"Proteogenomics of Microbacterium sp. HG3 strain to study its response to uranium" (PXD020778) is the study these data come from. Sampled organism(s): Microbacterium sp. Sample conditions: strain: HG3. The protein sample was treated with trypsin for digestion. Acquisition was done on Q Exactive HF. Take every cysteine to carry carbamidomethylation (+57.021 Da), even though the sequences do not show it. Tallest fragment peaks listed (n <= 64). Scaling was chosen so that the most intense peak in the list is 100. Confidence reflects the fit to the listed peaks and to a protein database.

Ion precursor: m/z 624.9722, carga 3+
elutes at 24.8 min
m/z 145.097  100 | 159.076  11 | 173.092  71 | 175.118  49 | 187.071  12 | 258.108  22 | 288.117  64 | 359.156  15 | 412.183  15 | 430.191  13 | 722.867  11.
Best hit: TADAAAASPEAADLRESAR
Confidence in the match: 0.90
Modifications: none
Theoretical neutral mass: 1871.8973 Da
Error: -1.4 ppm
Share of listed intensity explained: 97%
Bond coverage: 5 of 18
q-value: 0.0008
Observed mass: 1871.895 Da
Peak labels: a2 at 145.097 | b2 at 173.092 | b3 at 288.117 | y1 at 175.118 | int(ADA) at 258.108 | b5-H2O at 412.183 | b4 at 359.156 | b5 at 430.191 | int(AD) at 187.071 | int(AS) at 159.076